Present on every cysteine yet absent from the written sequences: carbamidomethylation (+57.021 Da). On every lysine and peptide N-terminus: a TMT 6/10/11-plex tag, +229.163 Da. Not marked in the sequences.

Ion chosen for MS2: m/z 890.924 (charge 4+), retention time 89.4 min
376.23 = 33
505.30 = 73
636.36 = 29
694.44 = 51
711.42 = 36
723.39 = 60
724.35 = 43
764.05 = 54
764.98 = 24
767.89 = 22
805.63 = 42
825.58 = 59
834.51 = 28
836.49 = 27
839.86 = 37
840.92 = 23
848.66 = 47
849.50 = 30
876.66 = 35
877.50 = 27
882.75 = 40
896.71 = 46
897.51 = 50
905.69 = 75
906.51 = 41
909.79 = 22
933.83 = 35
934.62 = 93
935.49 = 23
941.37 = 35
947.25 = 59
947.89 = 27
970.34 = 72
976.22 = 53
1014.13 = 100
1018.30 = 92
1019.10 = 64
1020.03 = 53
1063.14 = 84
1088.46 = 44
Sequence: NSMHVDM[Oxidation]ADEAYSIGPAPSQQSYLSMEK
Probability correct: 0.50
Alternative assignments: NSM[Oxidation]HVDMADEAYSIGPAPSQQSYLSMEK 0.40
Fragment ions under the best match:
y1	376.23
y2	505.30
y3	636.36
y4	723.39
b12++	805.63
y5	836.49
y14++	876.66
b14++	905.69
b15++	933.83
b17++	1018.30

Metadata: Taxon: Homo sapiens. Live SH-SY5Y cells treated with probe (5 µM) ± competitor (25 µM) 30 min; lysis, CuAAC click to biotin-azide, MeOH/CHCl3 precipitation, reduction/alkylation, streptavidin enrichment, on-bead trypsin digestion, TMT labelling, fractionation; Orbitrap Fusion Lumos. The sample: strain: SH-SY5Y; material: cell lysate; extract: streptavidin enrichment of probe-labelled proteins. Cleavage enzyme: trypsin. Instrument used: Orbitrap Fusion Lumos. Fragmentation used: CID. Fragment tolerance: 0.5 m/z.